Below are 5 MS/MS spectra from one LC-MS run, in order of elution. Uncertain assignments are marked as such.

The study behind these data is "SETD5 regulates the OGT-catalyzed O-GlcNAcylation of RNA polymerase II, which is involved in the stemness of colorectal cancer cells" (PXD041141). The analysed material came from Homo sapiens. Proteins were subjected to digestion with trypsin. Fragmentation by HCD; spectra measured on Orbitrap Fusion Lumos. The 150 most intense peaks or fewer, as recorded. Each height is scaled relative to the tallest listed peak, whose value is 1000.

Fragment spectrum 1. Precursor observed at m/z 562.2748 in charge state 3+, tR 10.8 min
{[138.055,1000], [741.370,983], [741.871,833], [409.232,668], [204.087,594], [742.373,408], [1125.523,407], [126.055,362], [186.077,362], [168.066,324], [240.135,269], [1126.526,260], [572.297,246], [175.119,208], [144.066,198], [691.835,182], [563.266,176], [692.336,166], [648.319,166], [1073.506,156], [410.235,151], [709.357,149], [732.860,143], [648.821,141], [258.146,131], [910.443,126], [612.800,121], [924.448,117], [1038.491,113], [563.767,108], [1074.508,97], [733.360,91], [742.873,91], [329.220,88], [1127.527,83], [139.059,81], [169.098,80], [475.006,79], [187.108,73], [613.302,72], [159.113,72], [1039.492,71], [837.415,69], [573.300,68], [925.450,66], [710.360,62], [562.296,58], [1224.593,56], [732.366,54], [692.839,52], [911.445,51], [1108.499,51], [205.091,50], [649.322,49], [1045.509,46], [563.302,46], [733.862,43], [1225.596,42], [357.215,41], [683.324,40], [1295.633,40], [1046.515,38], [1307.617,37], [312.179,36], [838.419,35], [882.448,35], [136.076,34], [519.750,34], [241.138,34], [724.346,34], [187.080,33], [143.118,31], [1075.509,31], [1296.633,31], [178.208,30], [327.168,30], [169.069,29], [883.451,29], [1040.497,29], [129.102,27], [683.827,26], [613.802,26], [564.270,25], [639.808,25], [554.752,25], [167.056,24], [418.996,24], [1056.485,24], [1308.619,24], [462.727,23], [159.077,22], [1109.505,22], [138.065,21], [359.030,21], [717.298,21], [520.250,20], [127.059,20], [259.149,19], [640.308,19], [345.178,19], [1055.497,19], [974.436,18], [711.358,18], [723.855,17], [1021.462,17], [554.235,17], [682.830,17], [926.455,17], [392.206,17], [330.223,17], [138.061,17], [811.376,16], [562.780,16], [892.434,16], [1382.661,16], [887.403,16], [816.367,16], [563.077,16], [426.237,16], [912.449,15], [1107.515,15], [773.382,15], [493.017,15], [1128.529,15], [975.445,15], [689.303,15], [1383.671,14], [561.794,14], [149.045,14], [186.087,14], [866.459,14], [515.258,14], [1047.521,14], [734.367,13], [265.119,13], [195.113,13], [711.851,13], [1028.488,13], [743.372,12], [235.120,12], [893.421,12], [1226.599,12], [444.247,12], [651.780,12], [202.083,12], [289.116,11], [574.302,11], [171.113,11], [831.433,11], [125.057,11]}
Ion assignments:
y1	175.12
y2	312.18
y3	409.23
y4	572.30
y5	709.36
y6	837.42
y7	924.45
y7²⁺	462.73
y8	1038.49
y8²⁺	519.75
y9	1125.52
y10	1224.59
y10²⁺	612.80
y11	1295.63
y11²⁺	648.32
y12	1382.66
y12²⁺	691.84
b2	187.11
b3	258.15
b4	357.22
b5	444.25
b8	773.38
b9	910.44
b10	1073.51
b12	1307.62
y3-NH3	392.21
y8-NH3	1021.46
y9-H2O	1107.52
y9-NH3	1108.50
y9-NH3²⁺	554.75
y11-NH3²⁺	639.81
y12-H2O²⁺	682.83
y12-NH3²⁺	683.32
b2-H2O	169.10
b3-H2O	240.14
b5-H2O	426.24
b9-H2O	892.43
b9-NH3	893.42
b10-H2O	1055.50
b10-NH3	1056.49
a2	159.11
a4	329.22
a9	882.45
a10	1045.51
HexNAc fragment	138.06
HexNAc fragment	144.07
HexNAc-2H2O	168.07
HexNAc-H2O	186.08
HexNAc	204.09
Y0²⁺	741.37
internal AV-CO	143.12
internal SA	159.08
internal AV	171.11
internal SN	202.08
internal PH	235.12
internal SNS	289.12
internal SAVS	345.18
Imm-Y	136.08
HexNAc fragment isotope	139.06
HexNAc-2H2O isotope	169.07
HexNAc-H2O isotope	187.08
HexNAc isotope	205.09
b3-H2O isotope	241.14
b3 isotope	259.15
a4 isotope	330.22
y3 isotope	410.24
y8²⁺ isotope	520.25
y4 isotope	573.30
y4 2nd isotope	574.30
y10²⁺ isotope	613.30
y10²⁺ 2nd isotope	613.80
y11-NH3²⁺ isotope	640.31
y11²⁺ isotope	648.82
y11²⁺ 2nd isotope	649.32
y12-NH3²⁺ isotope	683.83
y12²⁺ isotope	692.34
y12²⁺ 2nd isotope	692.84
y5 isotope	710.36
y5 2nd isotope	711.36
Y0²⁺ isotope	741.87
Y0²⁺ 2nd isotope	742.37
Y0²⁺ 3rd isotope	742.87
y6 isotope	838.42
a9 isotope	883.45
b9 isotope	911.45
b9 2nd isotope	912.45
y7 isotope	925.45
y7 2nd isotope	926.46
y8 isotope	1039.49
y8 2nd isotope	1040.50
a10 isotope	1046.52
a10 2nd isotope	1047.52
b10 isotope	1074.51
b10 2nd isotope	1075.51
y9-NH3 isotope	1109.51
y9 isotope	1126.53
y9 2nd isotope	1127.53
y9 3rd isotope	1128.53
y10 isotope	1225.60
y10 2nd isotope	1226.60
y11 isotope	1296.63
b12 isotope	1308.62
y12 isotope	1383.67
Top candidate: VSAVSNSQHYPHR with O-linked sugar of composition HexNAc1 (+203.079 Da) (unlocalised), 90%

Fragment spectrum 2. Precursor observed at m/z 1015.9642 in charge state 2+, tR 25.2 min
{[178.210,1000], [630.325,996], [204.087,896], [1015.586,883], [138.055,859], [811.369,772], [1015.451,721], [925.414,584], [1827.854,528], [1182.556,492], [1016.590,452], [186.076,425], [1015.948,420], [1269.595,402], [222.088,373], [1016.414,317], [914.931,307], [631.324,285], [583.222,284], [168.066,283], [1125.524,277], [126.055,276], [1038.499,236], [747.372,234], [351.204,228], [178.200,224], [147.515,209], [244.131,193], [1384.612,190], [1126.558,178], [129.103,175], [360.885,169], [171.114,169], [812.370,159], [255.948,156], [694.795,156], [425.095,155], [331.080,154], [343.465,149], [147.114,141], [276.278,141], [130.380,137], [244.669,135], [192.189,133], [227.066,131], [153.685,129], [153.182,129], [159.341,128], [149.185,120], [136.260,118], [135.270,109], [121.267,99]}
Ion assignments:
y1	147.11
y3	351.20
y7	811.37
y8	925.41
y9	1038.50
y10	1125.52
y11	1182.56
y12	1269.60
y13	1384.61
b2	171.11
y1-H2O	129.10
y7-CH4SO	747.37
HexNAc fragment	138.06
HexNAc-2H2O	168.07
HexNAc-H2O	186.08
HexNAc	204.09
Y0	1827.85
internal GVS	244.13
y7 isotope	812.37
Top candidate: IGVSSDSGSINPM[+15.9949]SEGFK and O-linked sugar of composition HexNAc1 (+203.079 Da), position not fixed by the fragments, 90%

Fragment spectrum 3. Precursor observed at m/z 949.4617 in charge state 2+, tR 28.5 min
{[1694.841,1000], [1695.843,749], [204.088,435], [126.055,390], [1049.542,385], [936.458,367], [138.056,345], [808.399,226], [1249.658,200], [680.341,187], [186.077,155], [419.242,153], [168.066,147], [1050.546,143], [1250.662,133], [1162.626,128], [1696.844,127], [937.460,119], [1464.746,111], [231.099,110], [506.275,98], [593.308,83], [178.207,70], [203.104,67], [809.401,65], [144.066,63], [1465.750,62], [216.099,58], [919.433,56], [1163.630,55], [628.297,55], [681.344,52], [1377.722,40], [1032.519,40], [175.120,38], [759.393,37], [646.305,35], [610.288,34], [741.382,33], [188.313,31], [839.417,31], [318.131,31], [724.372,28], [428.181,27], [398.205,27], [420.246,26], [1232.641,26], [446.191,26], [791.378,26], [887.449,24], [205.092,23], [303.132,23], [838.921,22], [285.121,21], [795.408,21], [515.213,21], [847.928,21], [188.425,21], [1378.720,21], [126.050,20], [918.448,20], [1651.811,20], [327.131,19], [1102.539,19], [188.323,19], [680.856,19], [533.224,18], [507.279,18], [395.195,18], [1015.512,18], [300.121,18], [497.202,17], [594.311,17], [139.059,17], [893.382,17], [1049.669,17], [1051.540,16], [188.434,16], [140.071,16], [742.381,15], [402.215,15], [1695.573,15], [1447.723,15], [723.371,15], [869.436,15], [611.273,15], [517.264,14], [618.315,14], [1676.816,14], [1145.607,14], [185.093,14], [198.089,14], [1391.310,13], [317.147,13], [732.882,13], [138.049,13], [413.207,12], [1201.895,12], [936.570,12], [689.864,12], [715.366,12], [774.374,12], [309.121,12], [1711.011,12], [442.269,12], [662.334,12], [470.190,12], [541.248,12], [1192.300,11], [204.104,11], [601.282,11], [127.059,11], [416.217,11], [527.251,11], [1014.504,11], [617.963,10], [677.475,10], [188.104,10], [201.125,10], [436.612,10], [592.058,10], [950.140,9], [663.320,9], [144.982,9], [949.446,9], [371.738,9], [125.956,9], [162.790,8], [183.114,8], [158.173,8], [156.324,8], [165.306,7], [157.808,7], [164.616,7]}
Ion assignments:
y1	175.12
y3	419.24
y4	506.28
y5	593.31
y6	680.34
y7	808.40
y8	936.46
y9	1049.54
y10	1162.63
y11	1249.66
y12	1377.72
y13	1464.75
y13²⁺	732.88
b2	231.10
b3	318.13
b4	446.19
b5	533.22
b6	646.31
b7	759.39
b8	887.45
b9	1015.51
b10	1102.54
y3-NH3	402.22
y6-H2O	662.33
y7-NH3	791.38
y8-H2O	918.45
y8-NH3	919.43
y9-NH3	1032.52
y10-NH3	1145.61
y11-NH3	1232.64
y12-NH3²⁺	680.86
y13-NH3	1447.72
y13-NH3²⁺	724.37
b3-H2O	300.12
b4-H2O	428.18
b5-H2O	515.21
b6-H2O	628.30
b7-H2O	741.38
b8-H2O	869.44
a2	203.10
a6	618.32
HexNAc fragment	138.06
HexNAc fragment	144.07
HexNAc-2H2O	168.07
HexNAc-H2O	186.08
HexNAc	204.09
Y0²⁺	847.93
Y0	1694.84
internal SL-H2O	183.11
internal SP	185.09
internal SQ-CO	188.10
internal SQ-H2O	198.09
internal SL	201.13
internal SQ	216.10
internal SQS-H2O	285.12
internal SQS	303.13
internal SQSL	416.22
internal QSLL	442.27
HexNAc fragment isotope	139.06
HexNAc isotope	205.09
y3 isotope	420.25
y4 isotope	507.28
y5 isotope	594.31
y6 isotope	681.34
b7-H2O isotope	742.38
y7 isotope	809.40
y8 isotope	937.46
y9 isotope	1050.55
y9 2nd isotope	1051.54
y10 isotope	1163.63
y11 isotope	1250.66
y12 isotope	1378.72
y13 isotope	1465.75
Y0 isotope	1695.84
Y0 2nd isotope	1696.84
Top candidate: TESQSLLQQSSSPFR + O-linked sugar of composition HexNAc1 (+203.079 Da) (site open), 90%

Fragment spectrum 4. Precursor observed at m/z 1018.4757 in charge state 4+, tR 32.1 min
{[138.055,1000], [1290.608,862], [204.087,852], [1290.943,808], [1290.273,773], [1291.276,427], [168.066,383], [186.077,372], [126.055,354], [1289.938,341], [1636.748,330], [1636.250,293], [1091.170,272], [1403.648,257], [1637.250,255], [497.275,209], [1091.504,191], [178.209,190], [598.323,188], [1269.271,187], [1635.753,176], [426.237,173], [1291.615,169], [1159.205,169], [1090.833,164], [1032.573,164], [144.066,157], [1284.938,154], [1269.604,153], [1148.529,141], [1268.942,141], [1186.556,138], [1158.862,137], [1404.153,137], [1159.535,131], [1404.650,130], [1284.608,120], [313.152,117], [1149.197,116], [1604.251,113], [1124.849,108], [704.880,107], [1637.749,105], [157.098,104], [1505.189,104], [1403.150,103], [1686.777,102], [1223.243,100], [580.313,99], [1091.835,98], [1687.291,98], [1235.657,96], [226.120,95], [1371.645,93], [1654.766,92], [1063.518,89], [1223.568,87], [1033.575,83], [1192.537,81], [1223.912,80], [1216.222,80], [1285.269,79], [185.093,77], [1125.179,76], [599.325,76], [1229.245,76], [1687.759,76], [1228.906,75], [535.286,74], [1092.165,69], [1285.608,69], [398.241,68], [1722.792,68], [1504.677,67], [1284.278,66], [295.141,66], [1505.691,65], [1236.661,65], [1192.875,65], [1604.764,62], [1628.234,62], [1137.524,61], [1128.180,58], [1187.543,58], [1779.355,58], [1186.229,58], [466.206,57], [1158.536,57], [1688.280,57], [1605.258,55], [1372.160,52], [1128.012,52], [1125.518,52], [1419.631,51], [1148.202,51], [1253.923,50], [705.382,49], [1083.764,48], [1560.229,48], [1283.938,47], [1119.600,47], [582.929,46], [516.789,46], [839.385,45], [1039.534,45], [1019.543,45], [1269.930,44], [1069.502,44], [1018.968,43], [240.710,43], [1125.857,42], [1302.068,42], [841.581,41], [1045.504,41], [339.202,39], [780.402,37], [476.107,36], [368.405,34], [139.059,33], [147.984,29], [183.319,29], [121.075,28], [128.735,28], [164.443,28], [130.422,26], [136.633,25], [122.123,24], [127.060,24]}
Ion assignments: none
Top candidate: no confident match

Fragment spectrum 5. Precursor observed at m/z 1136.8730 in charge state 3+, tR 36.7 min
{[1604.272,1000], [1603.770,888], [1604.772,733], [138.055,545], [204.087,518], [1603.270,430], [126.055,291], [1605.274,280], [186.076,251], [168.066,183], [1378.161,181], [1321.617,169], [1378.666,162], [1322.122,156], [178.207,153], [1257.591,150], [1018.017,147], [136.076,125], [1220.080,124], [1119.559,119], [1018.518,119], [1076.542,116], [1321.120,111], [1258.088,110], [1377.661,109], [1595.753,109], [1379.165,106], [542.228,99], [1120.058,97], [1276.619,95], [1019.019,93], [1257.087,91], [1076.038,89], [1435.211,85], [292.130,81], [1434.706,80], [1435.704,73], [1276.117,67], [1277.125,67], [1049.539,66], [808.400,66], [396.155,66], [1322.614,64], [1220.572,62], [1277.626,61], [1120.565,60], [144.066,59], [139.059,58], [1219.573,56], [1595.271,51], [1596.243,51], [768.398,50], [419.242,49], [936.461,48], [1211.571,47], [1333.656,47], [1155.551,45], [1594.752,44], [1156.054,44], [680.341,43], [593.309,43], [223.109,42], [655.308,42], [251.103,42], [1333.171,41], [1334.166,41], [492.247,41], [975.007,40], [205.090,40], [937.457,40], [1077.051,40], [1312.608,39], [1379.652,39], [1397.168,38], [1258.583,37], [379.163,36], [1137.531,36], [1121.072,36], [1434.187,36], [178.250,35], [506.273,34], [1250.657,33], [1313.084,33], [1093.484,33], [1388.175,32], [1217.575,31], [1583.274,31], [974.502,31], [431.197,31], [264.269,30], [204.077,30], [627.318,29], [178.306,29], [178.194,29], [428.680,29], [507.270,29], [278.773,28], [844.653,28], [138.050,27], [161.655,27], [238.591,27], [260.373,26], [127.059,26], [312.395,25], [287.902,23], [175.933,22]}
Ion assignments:
y3	419.24
y4	506.27
y5	593.31
y6	680.34
y7	808.40
y8	936.46
y9	1049.54
y17²⁺	974.50
y18²⁺	1018.02
y20²⁺	1155.55
y21²⁺	1219.57
y22²⁺	1276.12
b2	251.10
b4	542.23
b5	655.31
b6	768.40
y24-NH3²⁺	1388.18
b3-H2O	396.16
b13-H2O	1594.75
b25-NH3²⁺	1434.19
a2	223.11
a5	627.32
HexNAc fragment	138.06
HexNAc fragment	144.07
HexNAc-2H2O	168.07
HexNAc-H2O	186.08
HexNAc	204.09
Y0²⁺	1603.27
internal YQ	292.13
internal SYQ	379.16
internal SYQL	492.25
Imm-Y	136.08
HexNAc fragment isotope	139.06
HexNAc isotope	205.09
y8 isotope	937.46
y17²⁺ isotope	975.01
y18²⁺ isotope	1018.52
y18²⁺ 2nd isotope	1019.02
y20²⁺ isotope	1156.05
y21²⁺ isotope	1220.08
y21²⁺ 2nd isotope	1220.57
y22²⁺ isotope	1276.62
y22²⁺ 2nd isotope	1277.13
y22²⁺ 3rd isotope	1277.63
Y0²⁺ isotope	1603.77
Y0²⁺ 2nd isotope	1604.27
Y0²⁺ 3rd isotope	1604.77
Top candidate: YSYQLLQC[+57.0215]DSPRTESQSLLQQSSSPFR + O-linked sugar of composition HexNAc1 (+203.079 Da) (site open), 90%